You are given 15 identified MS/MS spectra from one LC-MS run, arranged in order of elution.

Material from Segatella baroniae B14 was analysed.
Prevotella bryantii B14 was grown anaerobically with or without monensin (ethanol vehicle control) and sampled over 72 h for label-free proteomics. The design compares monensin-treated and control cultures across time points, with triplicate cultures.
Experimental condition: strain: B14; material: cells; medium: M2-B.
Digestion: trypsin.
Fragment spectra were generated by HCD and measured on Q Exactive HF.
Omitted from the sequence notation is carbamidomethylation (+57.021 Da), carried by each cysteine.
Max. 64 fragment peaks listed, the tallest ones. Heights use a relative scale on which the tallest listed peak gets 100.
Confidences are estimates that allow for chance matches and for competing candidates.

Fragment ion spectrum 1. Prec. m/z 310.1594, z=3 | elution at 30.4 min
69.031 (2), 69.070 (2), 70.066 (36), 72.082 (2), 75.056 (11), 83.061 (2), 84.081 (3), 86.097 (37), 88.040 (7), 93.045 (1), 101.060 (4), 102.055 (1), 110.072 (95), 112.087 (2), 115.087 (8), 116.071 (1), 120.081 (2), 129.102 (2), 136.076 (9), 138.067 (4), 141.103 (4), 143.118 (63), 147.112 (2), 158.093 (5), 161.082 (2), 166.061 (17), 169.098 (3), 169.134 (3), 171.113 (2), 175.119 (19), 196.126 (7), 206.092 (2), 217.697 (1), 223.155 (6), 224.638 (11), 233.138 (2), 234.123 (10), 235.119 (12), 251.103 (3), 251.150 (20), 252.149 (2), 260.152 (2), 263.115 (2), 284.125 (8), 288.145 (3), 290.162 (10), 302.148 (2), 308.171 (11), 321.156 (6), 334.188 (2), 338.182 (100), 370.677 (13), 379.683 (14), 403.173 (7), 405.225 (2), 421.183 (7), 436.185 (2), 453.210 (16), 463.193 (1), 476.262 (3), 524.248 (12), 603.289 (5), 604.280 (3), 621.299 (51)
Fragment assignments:
  175.12 y1 +R
  338.18 y2 +Y
  453.21 y3 +D
  524.25 y4 +A
  621.30 y5 +P
  379.68 y6(2+) +H
  171.11 b2 +GI
  308.17 b3 +H
  405.23 b4 +P
  476.26 b5 +A
  158.09 y1-17
  321.16 y2-17
  161.08 y2-17(2+)
  436.19 y3-17
  603.29 y5-18
  302.15 y5-18(2+)
  370.68 y6-18(2+)
  290.16 b3-18
  143.12 a2
  141.10 internal PA-28
  169.10 internal PA
  223.16 internal IH-28
  235.12 internal HP
  251.15 internal IH
  284.13 internal PAD
  421.18 internal HPAD
  70.07 immonium P
  86.10 immonium L/I
  88.04 immonium D
  110.07 immonium H
  112.09 immonium R-17
  136.08 immonium Y
Top candidate: GIHPADYR
ID confidence: strong, 90%
Chemical formula: C41H61N13O12
Calculated mass: 927.4563 Da
Precursor mass error: +0.1 ppm
Measured neutral mass: 927.456 Da

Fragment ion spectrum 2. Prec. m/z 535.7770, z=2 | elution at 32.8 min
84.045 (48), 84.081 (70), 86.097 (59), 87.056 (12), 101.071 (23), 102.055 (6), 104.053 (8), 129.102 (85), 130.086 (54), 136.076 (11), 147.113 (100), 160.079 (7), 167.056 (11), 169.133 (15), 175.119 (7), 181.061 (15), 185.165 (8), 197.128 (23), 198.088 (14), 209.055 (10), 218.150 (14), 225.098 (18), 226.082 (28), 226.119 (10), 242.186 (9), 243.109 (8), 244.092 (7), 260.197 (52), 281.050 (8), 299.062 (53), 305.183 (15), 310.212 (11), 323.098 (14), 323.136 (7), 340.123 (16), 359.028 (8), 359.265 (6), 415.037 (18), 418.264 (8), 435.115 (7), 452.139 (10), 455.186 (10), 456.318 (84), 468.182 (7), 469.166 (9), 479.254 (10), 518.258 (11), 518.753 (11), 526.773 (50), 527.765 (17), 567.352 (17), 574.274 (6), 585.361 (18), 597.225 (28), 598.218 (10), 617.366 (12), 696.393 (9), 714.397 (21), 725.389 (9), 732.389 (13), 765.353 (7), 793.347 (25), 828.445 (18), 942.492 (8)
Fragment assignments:
  147.11 y1 +K
  260.20 y2 +I
  359.27 y3 +V
  456.32 y4 +P
  585.36 y5 +E
  714.40 y6 +E
  828.45 y7 +N
  942.49 y8 +N
  243.11 b2 +QN
  129.10 y1-18
  130.09 y1-17
  242.19 y2-18
  567.35 y5-18
  696.39 y6-18
  225.10 b2-18
  226.08 b2-17
  340.12 b3-17
  468.18 b4-18
  469.17 b4-17
  597.23 b5-18
  793.35 b7-18
  101.07 a1
  526.77 parent-18(2+)
  169.13 internal PV-28
  197.13 internal PV
  244.09 internal NE
  310.21 internal PVI
  84.05 immonium E-18
  84.08 immonium K-17
  86.10 immonium L/I
  87.06 immonium N
  102.06 immonium E
Top candidate: QNNEEPVIK
ID confidence: very strong, 99%
Chemical formula: C45H75N13O17
Calculated mass: 1069.5404 Da
Precursor mass error: -0.9 ppm
Organism: Segatella baroniae
Measured neutral mass: 1069.539 Da

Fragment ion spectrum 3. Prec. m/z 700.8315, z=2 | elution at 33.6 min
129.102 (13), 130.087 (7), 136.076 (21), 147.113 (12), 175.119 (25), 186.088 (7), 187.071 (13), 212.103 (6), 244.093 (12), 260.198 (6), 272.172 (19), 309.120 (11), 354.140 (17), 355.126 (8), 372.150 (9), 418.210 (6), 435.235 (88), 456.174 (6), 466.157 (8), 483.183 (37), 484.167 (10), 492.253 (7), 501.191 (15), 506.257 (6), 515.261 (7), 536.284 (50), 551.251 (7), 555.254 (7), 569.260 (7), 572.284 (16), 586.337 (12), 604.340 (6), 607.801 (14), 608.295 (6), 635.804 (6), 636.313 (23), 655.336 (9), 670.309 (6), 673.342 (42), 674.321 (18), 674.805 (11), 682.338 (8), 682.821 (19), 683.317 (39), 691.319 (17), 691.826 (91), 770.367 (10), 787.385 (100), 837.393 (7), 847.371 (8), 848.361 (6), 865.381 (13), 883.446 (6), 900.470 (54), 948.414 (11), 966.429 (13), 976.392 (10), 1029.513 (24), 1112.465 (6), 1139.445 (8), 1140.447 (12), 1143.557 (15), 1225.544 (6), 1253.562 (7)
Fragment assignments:
  175.12 y1 +R
  435.24 y3 +PY
  536.28 y4 +T
  673.34 y5 +H
  787.39 y6 +N
  900.47 y7 +I
  1029.51 y8 +E
  515.26 y8(2+)
  1143.56 y9 +N
  572.28 y9(2+)
  607.80 y10(2+) +A
  636.31 y11(2+) +G
  187.07 b2 +EG
  372.15 b4 +AN
  501.19 b5 +E
  865.38 b8 +INH
  966.43 b9 +T
  418.21 y3-17
  655.34 y5-18
  883.45 y7-17
  506.26 y8-18(2+)
  354.14 b4-18
  355.13 b4-17
  483.18 b5-18
  484.17 b5-17
  847.37 b8-18
  848.36 b8-17
  948.41 b9-18
  691.83 parent-18(2+)
  186.09 internal AN
  244.09 internal NE
  136.08 immonium Y
Top candidate: EGANEINHTPYR
ID confidence: very strong, 99%
Chemical formula: C59H89N19O21
Calculated mass: 1399.6480 Da
Precursor mass error: +0.3 ppm
Organism: Segatella baroniae
Measured neutral mass: 1399.648 Da

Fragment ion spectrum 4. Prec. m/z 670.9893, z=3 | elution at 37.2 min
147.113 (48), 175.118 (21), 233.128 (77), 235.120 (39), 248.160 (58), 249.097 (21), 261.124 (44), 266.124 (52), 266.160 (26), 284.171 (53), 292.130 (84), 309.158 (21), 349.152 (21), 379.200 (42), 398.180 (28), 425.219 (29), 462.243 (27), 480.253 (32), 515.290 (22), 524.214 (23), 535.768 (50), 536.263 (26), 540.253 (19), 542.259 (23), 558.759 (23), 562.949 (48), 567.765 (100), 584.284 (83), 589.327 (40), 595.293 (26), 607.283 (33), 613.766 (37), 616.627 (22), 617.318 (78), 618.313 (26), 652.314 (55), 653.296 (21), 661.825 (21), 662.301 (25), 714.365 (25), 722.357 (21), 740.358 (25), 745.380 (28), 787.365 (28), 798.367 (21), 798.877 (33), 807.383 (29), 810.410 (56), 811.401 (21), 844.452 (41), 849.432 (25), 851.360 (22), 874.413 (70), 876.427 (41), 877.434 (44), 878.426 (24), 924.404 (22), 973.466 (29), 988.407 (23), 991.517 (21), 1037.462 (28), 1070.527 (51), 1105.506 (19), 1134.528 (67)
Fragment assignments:
  147.11 y1 +K
  284.17 y2 +H
  787.37 y6
  874.41 y7 +S
  1037.46 y8 +Y
  1134.53 y9 +P
  567.77 y9(2+)
  807.38 y13(2+)
  584.28 y14(3+) +H
  261.12 b2 +YP
  398.18 b3 +H
  740.36 b6 +QTI
  877.43 b7 +H
  266.16 y2-18
  810.41 y7-64
  973.47 y8-64
  1070.53 y9-64
  535.77 y9-64(2+)
  558.76 y9-18(2+)
  798.88 y13-17(2+)
  722.36 b6-18
  924.40 b15-17(2+)
  233.13 a2
  849.43 a7
  480.25 internal HQTI
  714.37 internal PHQTIH
Top candidate: YPHQTIHPYSDM[+15.9949]IQHK
ID confidence: very strong, 99%
Chemical formula: C90H131N25O26S
Calculated mass: 2009.9418 Da
Precursor mass error: +2.1 ppm
Organism: Segatella baroniae
Measured neutral mass: 2009.946 Da

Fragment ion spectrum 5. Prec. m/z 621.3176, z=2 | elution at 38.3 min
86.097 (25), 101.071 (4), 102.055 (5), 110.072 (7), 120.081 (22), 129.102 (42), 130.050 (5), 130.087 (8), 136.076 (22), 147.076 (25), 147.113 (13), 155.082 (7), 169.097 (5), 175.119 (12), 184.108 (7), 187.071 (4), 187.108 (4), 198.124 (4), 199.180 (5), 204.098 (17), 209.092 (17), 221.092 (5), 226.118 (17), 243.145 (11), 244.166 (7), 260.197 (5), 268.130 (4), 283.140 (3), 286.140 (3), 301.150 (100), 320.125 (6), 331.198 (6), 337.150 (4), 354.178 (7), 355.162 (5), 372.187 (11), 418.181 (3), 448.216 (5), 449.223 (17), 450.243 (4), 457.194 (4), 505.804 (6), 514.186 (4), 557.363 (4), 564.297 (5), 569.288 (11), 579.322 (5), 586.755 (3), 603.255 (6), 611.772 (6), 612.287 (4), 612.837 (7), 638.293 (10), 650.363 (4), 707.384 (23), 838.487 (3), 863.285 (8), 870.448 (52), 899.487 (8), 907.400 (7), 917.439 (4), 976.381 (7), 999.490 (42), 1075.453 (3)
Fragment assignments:
  175.12 y1 +R
  579.32 y4 +YQL
  650.36 y5 +A
  707.38 y6 +G
  870.45 y7 +Y
  999.49 y8 +E
  564.30 y9(2+) +K
  243.15 b2 +NK
  372.19 b3 +E
  226.12 b2-17
  354.18 b3-18
  355.16 b3-17
  86.10 immonium L/I
  101.07 immonium Q
  102.06 immonium E
  136.08 immonium Y
Top candidate: NKEYGAYQLR
ID confidence: very strong, 99%
Chemical formula: C55H84N16O17
Calculated mass: 1240.6200 Da
Precursor mass error: +0.5 ppm
Organism: Segatella baroniae
Measured neutral mass: 1240.621 Da

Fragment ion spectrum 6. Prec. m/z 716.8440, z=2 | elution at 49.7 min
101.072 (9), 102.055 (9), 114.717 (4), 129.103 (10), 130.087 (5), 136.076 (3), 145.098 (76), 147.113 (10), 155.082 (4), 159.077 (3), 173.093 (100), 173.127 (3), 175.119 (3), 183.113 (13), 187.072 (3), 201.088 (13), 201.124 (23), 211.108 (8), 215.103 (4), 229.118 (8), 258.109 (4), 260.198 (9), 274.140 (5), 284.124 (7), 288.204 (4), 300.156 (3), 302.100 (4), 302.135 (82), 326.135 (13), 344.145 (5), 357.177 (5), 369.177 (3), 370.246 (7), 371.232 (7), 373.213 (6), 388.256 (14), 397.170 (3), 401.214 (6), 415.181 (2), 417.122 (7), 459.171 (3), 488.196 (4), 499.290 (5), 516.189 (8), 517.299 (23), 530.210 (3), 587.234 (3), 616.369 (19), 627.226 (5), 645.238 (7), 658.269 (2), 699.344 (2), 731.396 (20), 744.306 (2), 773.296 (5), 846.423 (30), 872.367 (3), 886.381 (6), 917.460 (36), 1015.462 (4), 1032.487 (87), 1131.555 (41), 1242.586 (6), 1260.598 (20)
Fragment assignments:
  147.11 y1 +K
  260.20 y2 +L
  388.26 y3 +Q
  517.30 y4 +E
  616.37 y5 +V
  731.40 y6 +D
  846.42 y7 +D
  917.46 y8 +A
  1032.49 y9 +D
  1131.56 y10 +V
  1260.60 y11 +E
  173.09 b2 +TA
  302.14 b3 +E
  129.10 y1-18
  130.09 y1-17
  370.25 y3-18
  371.23 y3-17
  499.29 y4-18
  1015.46 y9-17
  1242.59 y11-18
  155.08 b2-18
  284.12 b3-18
  145.10 a2
  274.14 a3
  159.08 internal DA-28
  187.07 internal DA
  201.09 internal AE
  201.12 internal EV-28
  211.11 internal EV-18
  215.10 internal VD
  229.12 internal EV
  258.11 internal EQ
  300.16 internal AEV
  302.10 internal DAD
  326.14 internal EVD-18
  344.15 internal EVD
  357.18 internal VEQ
  415.18 internal AEVD
  459.17 internal DDVE
  101.07 immonium Q
  102.06 immonium E
Top candidate: TAEVDADDVEQLK
ID confidence: very strong, 99%
Chemical formula: C59H97N15O26
Calculated mass: 1431.6729 Da
Precursor mass error: +0.4 ppm
Organism: Segatella baroniae
Measured neutral mass: 1431.673 Da

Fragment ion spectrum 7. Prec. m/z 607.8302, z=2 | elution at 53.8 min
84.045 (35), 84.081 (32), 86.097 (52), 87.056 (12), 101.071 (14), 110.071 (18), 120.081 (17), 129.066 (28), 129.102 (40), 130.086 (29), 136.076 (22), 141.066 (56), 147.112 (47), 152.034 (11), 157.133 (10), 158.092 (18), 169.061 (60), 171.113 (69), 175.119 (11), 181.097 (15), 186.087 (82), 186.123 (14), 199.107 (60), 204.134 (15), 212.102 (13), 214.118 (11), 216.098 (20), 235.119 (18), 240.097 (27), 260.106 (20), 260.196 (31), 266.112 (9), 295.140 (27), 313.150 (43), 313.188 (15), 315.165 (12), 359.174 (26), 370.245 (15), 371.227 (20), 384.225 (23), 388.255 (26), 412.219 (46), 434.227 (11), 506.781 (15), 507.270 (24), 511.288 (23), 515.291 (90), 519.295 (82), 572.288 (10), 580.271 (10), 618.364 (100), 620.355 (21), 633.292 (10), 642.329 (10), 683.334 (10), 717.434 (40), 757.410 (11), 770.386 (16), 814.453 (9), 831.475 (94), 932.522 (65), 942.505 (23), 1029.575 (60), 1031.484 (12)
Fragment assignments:
  147.11 y1 +K
  260.20 y2 +I
  388.26 y3 +Q
  519.30 y4 +M
  618.36 y5 +V
  717.43 y6 +V
  831.48 y7 +N
  932.52 y8 +T
  1029.58 y9 +P
  515.29 y9(2+)
  186.09 b2 +AN
  129.10 y1-18
  130.09 y1-17
  370.25 y3-18
  371.23 y3-17
  814.45 y7-17
  506.78 y9-17(2+)
  169.06 b2-17
  266.11 b3-17
  580.27 b6-17
  158.09 a2
  171.11 internal PT-28
  181.10 internal PT-18
  186.12 internal NV-28
  199.11 internal PT
  212.10 internal NP
  214.12 internal NV
  216.10 internal TN
  260.11 internal MQ
  295.14 internal NPT-18
  313.15 internal NPT
  313.19 internal NVV
  315.17 internal TNV
  359.17 internal VMQ
  412.22 internal PTNV
  511.29 internal PTNVV
  642.33 internal PTNVVM
  84.05 immonium Q-17
  84.08 immonium K-17
  86.10 immonium L/I
  87.06 immonium N
  101.07 immonium Q
Top candidate: ANPTNVVMQIK
ID confidence: very strong, 99%
Chemical formula: C52H91N15O16S
Calculated mass: 1213.6489 Da
Precursor mass error: -2.5 ppm
Organism: Segatella baroniae
Measured neutral mass: 1213.646 Da

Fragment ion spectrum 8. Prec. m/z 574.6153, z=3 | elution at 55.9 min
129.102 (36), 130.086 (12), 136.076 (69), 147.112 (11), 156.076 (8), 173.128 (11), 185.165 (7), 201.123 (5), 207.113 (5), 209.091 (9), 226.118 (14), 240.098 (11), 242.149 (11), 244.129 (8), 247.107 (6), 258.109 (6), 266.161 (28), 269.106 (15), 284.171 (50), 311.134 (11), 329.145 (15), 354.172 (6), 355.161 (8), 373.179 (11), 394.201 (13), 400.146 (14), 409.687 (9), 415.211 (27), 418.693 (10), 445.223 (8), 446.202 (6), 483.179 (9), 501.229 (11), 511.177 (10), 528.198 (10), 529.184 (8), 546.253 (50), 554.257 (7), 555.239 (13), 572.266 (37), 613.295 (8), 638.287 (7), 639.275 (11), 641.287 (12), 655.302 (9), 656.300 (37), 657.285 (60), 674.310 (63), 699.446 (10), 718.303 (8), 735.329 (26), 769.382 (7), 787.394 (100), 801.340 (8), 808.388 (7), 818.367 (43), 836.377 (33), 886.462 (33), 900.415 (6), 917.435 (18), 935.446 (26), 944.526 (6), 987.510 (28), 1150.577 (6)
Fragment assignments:
  147.11 y1 +K
  284.17 y2 +H
  415.21 y3 +M
  546.25 y4 +M
  674.31 y5 +Q
  787.39 y6 +I
  394.20 y6(2+)
  886.46 y7 +V
  987.51 y8 +T
  1150.58 y9 +Y
  244.13 b2 +DK
  501.23 b4 +EQ
  572.27 b5 +A
  735.33 b6 +Y
  836.38 b7 +T
  418.69 b7(2+)
  935.45 b8 +V
  129.10 y1-18
  130.09 y1-17
  266.16 y2-18
  657.29 y5-17
  329.15 y5-17(2+)
  226.12 b2-18
  355.16 b3-18
  554.26 b5-18
  555.24 b5-17
  718.30 b6-17
  818.37 b7-18
  409.69 b7-18(2+)
  917.44 b8-18
  808.39 a7
  173.13 internal TV-28
  201.12 internal TV
  240.10 internal EQ-18
  242.15 internal IQ
  258.11 internal EQ
  269.11 internal MH
  400.15 internal MMH
  136.08 immonium Y
Top candidate: DKEQAYTVIQMMHK
ID confidence: very strong, 99%
Chemical formula: C74H120N20O23S2
Calculated mass: 1720.8277 Da
Precursor mass error: -2.1 ppm
Organism: Segatella baroniae
Measured neutral mass: 1720.824 Da

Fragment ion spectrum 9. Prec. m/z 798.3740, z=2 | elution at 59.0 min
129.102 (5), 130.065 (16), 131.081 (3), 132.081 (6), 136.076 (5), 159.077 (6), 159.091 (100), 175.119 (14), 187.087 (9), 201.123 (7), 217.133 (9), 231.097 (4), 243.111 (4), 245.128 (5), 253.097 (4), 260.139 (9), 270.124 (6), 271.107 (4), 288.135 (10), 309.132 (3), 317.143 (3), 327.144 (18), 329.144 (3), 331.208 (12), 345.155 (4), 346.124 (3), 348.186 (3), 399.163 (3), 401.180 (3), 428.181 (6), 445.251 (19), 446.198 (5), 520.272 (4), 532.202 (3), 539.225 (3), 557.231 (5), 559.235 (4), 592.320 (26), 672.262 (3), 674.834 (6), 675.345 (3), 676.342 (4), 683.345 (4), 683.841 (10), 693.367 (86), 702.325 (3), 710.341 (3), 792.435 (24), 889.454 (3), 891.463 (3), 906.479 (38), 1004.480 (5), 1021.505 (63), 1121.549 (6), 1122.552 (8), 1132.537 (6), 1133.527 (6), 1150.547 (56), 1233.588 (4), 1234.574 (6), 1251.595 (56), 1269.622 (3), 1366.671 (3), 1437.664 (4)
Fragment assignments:
  175.12 y1 +R
  331.21 y3 +GV
  445.25 y4 +N
  592.32 y5 +F
  693.37 y6 +T
  792.44 y7 +V
  906.48 y8 +N
  1021.51 y9 +D
  1150.55 y10 +E
  1251.60 y11 +T
  1437.66 y12 +W
  159.08 b2 +GT
  345.16 b3 +W
  676.34 y6-17
  889.45 y8-17
  1004.48 y9-17
  1132.54 y10-18
  1133.53 y10-17
  1233.59 y11-18
  1234.57 y11-17
  710.34 y12-18(2+)
  327.14 b3-18
  557.23 b5-18
  672.26 b6-18
  131.08 a2
  201.12 internal VT
  231.10 internal TE
  260.14 internal TW-28
  270.12 internal TW-18
  288.14 internal TW
  329.14 internal DNV
  346.12 internal TED
  532.20 internal WTED
  159.09 immonium W
Top candidate: GTWTEDNVTFNGVR
ID confidence: very strong, 99%
Chemical formula: C69H102N20O24
Calculated mass: 1594.7376 Da
Precursor mass error: -2.6 ppm
Organism: Segatella baroniae
Measured neutral mass: 1594.733 Da

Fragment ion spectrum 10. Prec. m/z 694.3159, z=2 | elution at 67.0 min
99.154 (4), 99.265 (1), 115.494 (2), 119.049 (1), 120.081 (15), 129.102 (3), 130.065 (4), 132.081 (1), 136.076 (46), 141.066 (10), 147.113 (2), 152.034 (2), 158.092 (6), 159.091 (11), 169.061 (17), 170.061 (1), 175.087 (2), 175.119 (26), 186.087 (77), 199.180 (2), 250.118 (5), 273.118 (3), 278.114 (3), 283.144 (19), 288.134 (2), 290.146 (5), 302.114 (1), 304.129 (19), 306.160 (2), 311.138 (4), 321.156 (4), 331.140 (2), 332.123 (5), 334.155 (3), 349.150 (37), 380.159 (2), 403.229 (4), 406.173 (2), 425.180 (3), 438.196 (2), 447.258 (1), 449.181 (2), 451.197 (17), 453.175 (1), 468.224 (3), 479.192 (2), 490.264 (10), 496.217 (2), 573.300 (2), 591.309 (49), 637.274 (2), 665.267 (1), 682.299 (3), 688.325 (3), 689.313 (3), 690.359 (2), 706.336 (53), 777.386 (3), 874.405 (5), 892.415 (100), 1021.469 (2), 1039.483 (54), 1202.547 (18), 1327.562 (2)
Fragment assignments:
  175.12 y1 +R
  290.15 y2 +D
  403.23 y3 +I
  490.26 y4 +S
  591.31 y5 +T
  706.34 y6 +D
  892.42 y7 +W
  1039.48 y8 +F
  1202.55 y9 +Y
  186.09 b2 +AN
  349.15 b3 +Y
  496.22 b4 +F
  682.30 b5 +W
  273.12 y2-17
  573.30 y5-18
  688.33 y6-18
  689.31 y6-17
  874.41 y7-18
  438.20 y7-17(2+)
  1021.47 y8-18
  169.06 b2-17
  331.14 b3-18
  332.12 b3-17
  479.19 b4-17
  665.27 b5-17
  158.09 a2
  321.16 a3
  468.22 a4
  250.12 internal NY-28
  278.11 internal NY
  283.14 internal YF-28
  302.11 internal WD
  306.16 internal FW-28
  311.14 internal YF
  334.16 internal FW
  425.18 internal NYF
  449.18 internal FWD
  120.08 immonium F
  136.08 immonium Y
  159.09 immonium W
Top candidate: ANYFWDTSIDR
ID confidence: very strong, 99%
Chemical formula: C63H86N16O20
Calculated mass: 1386.6204 Da
Precursor mass error: -2.3 ppm
Organism: Segatella baroniae
Measured neutral mass: 1386.617 Da

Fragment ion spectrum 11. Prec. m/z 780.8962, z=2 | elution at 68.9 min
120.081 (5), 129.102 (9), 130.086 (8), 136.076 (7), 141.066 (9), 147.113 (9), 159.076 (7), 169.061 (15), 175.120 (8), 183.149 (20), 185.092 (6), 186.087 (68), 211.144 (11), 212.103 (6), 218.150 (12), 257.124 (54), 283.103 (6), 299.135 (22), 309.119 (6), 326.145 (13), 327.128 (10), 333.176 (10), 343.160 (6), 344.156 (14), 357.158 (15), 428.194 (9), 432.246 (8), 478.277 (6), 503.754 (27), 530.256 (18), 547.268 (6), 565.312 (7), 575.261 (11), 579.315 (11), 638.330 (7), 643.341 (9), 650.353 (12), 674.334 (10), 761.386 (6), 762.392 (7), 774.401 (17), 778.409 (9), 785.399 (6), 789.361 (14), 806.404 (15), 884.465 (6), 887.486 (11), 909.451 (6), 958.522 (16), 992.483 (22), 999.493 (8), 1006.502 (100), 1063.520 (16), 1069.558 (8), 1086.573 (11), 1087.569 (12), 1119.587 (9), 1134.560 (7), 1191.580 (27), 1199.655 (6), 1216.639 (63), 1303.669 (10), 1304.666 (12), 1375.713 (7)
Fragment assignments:
  175.12 y1 +R
  530.26 y4 +PEE
  643.34 y5 +L
  806.40 y6 +Y
  992.48 y7 +W
  1063.52 y8 +A
  1134.56 y9 +A
  1191.58 y10 +G
  1304.67 y11 +L
  186.09 b2 +GQ
  257.12 b3 +A
  169.06 b2-17
  136.08 immonium Y
Top candidate: GQALGAAWYLPEER
ID confidence: very strong, 99%
Chemical formula: C71H105N19O21
Calculated mass: 1559.7732 Da
Precursor mass error: +2.9 ppm
Organism: Segatella baroniae
Measured neutral mass: 1559.778 Da

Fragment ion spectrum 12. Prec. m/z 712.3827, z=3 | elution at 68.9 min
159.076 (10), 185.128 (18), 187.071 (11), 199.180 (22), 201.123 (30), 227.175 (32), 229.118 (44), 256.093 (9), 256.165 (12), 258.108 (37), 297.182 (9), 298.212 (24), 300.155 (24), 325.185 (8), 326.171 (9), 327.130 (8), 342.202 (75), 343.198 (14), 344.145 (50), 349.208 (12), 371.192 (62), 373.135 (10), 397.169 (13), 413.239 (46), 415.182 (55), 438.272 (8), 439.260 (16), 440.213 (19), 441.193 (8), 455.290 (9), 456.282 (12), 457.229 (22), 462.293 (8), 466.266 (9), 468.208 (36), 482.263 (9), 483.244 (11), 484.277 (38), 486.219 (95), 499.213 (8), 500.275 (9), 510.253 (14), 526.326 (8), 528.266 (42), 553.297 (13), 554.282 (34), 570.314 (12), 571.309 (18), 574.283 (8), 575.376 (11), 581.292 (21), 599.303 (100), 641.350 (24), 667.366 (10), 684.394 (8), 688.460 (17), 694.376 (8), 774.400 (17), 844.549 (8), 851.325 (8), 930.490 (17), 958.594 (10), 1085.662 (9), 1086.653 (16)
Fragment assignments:
  349.21 y3 +TTK
  462.29 y4 +I
  575.38 y5 +L
  688.46 y6 +I
  844.55 y8 +GV
  958.59 y9 +N
  1086.65 y11 +GA
  187.07 b2 +DA
  256.09 b3-18
  327.13 b4-18
  499.21 b6-18
  159.08 a2
Top candidate: DASATAIYGAQGANGVILITTK
ID confidence: strong, 90%
Chemical formula: C93H155N25O32
Calculated mass: 2134.1270 Da
Precursor mass error: -0.3 ppm
Organism: Segatella baroniae
Measured neutral mass: 2134.126 Da

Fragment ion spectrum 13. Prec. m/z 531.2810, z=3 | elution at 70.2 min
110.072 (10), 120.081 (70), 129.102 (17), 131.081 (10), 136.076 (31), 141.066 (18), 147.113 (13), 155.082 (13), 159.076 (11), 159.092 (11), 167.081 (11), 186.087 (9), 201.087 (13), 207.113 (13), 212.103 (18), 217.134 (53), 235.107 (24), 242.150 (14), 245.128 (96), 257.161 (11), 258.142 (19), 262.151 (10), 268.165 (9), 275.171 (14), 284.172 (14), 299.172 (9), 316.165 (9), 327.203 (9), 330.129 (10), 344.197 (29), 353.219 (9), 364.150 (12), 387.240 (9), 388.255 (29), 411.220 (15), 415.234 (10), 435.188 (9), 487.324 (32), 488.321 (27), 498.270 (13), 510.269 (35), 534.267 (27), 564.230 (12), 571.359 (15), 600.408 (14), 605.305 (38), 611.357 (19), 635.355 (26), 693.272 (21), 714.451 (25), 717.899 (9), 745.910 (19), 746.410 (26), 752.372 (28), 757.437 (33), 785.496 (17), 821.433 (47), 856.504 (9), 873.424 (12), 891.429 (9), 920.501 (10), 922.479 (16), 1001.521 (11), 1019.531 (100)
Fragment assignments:
  147.11 y1 +K
  284.17 y2 +H
  534.27 y4 +SY
  605.31 y5 +A
  752.37 y6 +F
  922.48 y8 +GL
  1019.53 y9 +P
  510.27 y9(2+)
  159.08 b2 +AS
  129.10 y1-18
  1001.52 y9-18
  141.07 b2-18
  212.10 b3-18
  131.08 a2
  268.17 internal PGL
  316.17 internal APF
  344.20 internal PFV
  415.23 internal APFV
  498.27 internal PFVPG
  611.36 internal PFVPGL
  110.07 immonium H
  120.08 immonium F
  136.08 immonium Y
Top candidate: ASAPFVPGLFASYHK
ID confidence: very strong, 99%
Chemical formula: C77H110N18O19
Calculated mass: 1590.8195 Da
Precursor mass error: +1.1 ppm
Organism: Segatella baroniae
Measured neutral mass: 1590.821 Da
Another precursor seems to contribute: YAEAEEIANIVIQK, charge 3, m/z 530.95; its peaks: b2 235.11, y2 275.17, b3 364.15, y3 388.26, b4 435.19, y4 487.32, b5 564.23, y5 600.41, b6 693.27, y6 714.45

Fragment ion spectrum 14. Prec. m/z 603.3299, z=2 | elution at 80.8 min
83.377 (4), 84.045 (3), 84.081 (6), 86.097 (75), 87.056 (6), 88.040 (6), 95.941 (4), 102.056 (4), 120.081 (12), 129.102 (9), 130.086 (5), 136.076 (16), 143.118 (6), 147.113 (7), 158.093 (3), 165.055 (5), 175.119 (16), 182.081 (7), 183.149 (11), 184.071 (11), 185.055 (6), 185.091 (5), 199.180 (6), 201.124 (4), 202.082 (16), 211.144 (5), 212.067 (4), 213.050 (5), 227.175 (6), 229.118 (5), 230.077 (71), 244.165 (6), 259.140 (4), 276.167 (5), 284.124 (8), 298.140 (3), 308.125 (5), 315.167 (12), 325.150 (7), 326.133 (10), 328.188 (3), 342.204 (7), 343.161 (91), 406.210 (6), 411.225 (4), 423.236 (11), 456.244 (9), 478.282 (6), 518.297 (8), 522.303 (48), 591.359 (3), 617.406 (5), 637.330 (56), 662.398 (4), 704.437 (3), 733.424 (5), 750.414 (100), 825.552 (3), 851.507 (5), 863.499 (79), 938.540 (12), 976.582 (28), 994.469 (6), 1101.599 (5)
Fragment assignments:
  175.12 y1 +R
  276.17 y2 +T
  423.24 y3 +F
  522.30 y4 +V
  637.33 y5 +D
  750.41 y6 +L
  863.50 y7 +L
  976.58 y8 +L
  230.08 b2 +ND
  343.16 b3 +L
  456.24 b4 +L
  158.09 y1-17
  259.14 y2-17
  406.21 y3-17
  212.07 b2-18
  213.05 b2-17
  325.15 b3-18
  326.13 b3-17
  87.06 a1
  202.08 a2
  315.17 a3
  199.18 internal LL-28
  201.12 internal DL-28
  227.18 internal LL
  229.12 internal DL
  328.19 internal LDV
  342.20 internal DLL
  86.10 immonium L/I
  88.04 immonium D
  120.08 immonium F
Top candidate: NDLLLDVFTR
ID confidence: very strong, 99%
Chemical formula: C54H88N14O17
Calculated mass: 1204.6452 Da
Precursor mass error: +0.0 ppm
Organism: Segatella baroniae
Measured neutral mass: 1204.645 Da

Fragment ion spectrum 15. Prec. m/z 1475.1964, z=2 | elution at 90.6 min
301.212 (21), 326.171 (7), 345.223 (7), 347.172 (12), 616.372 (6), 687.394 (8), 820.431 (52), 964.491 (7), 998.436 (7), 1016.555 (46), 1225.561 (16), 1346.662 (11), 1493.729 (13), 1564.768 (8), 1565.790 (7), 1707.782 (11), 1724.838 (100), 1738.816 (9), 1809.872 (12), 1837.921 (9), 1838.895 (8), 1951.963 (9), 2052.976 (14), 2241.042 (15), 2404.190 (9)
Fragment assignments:
  616.37 y5
  687.39 y6 +A
  964.49 y8 +NY
  1724.84 y14
  1837.92 y15 +I
  1951.96 y16 +N
  2052.98 y17 +T
  2241.04 y19 +GM
  347.17 b3 +AQF
  998.44 b9
  1225.56 b11 +NI
  1707.78 y14-17
Top candidate: AQFAQYGMTNIPEEYLENYANEILK
ID confidence: strong, 90%
Chemical formula: C133H197N31O43S
Calculated mass: 2948.3902 Da
Precursor mass error: -4.1 ppm
Organism: Segatella baroniae
Measured neutral mass: 2948.378 Da